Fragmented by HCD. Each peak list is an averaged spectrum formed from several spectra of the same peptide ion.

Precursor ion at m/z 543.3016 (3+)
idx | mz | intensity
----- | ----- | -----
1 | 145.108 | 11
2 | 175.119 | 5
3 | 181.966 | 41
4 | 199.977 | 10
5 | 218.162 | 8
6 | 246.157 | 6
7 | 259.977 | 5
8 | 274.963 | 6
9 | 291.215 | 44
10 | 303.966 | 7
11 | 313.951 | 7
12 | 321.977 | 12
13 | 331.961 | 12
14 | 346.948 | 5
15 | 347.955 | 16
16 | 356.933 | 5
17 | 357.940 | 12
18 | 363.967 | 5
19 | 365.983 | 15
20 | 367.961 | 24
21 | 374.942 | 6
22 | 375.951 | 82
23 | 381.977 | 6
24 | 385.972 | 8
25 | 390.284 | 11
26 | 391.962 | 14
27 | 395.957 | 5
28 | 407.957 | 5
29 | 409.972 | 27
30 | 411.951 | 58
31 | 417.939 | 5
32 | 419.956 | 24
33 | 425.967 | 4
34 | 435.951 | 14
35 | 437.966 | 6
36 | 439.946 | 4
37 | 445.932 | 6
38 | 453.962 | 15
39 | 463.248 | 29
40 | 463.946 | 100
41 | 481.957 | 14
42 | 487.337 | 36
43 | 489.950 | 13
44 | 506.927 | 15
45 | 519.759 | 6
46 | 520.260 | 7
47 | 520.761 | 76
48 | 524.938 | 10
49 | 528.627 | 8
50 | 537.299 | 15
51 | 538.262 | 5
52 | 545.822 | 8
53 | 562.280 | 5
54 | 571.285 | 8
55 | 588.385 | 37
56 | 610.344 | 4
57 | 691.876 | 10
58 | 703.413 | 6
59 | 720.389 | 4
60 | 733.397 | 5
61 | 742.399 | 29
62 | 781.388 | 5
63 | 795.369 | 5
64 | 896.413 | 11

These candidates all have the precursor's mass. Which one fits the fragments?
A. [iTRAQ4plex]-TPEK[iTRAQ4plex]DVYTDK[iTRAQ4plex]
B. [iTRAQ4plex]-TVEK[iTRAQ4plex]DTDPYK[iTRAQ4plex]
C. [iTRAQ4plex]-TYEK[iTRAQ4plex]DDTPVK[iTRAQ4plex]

Choice C, [iTRAQ4plex]-TYEK[iTRAQ4plex]DDTPVK[iTRAQ4plex]. Matches among the b and y ions: 3 for A, 3 for B and 13 for C.

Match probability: 99%
Fragment ions: 145.11 cleaved tag, 218.16 a1, 246.16 b1, 291.22 y1, 390.28 y2, 463.25 b5²⁺, 487.34 y3, 520.76 b6²⁺, 537.30 precursor-H2O³⁺, 538.26 b3, 545.82 y7²⁺, 562.28 b7-H2O²⁺, 571.29 b7²⁺, 588.39 y4, 610.34 y8²⁺, 691.88 y9²⁺, 703.41 y5